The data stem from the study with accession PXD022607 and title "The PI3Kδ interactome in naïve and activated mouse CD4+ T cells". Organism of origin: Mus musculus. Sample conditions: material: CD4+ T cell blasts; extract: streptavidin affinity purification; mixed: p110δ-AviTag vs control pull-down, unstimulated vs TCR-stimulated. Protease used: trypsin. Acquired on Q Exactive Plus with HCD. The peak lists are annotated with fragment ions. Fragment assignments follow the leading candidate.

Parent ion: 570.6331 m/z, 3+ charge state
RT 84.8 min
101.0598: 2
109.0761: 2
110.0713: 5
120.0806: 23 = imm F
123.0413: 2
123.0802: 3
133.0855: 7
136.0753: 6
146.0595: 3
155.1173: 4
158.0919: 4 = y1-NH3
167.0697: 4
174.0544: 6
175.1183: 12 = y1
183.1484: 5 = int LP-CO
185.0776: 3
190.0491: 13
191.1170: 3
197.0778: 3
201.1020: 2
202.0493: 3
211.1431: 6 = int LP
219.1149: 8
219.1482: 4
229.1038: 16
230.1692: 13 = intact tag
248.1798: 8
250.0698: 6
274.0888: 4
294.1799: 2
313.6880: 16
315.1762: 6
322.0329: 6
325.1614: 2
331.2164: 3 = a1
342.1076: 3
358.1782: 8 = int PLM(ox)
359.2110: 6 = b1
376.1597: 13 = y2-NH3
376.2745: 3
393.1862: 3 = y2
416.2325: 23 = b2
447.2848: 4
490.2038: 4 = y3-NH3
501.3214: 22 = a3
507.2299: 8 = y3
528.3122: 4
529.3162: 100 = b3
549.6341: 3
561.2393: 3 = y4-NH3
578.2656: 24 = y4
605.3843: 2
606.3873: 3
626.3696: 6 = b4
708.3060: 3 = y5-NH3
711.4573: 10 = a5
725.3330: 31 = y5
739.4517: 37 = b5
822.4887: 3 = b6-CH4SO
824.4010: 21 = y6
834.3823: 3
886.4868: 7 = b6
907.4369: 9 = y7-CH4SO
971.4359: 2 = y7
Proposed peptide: (tmt)-EGLPLM(ox)VFANW(diox)R
Confidence in the match: strong, 90%
Other candidates: none found
Modified residues: a TMT 6/10/11-plex tag on the N-terminus, oxidation on M6 and dioxidation on W11
Formula: C75[13C]4H121N18[15N]O21S
Intensity explained: 70%
Cleavages seen: 11 of 11
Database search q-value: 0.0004
Protein match: Acetyl-CoA carboxylase 1 (Acaca, Q5SWU9)
Residues whose order the peaks leave open: none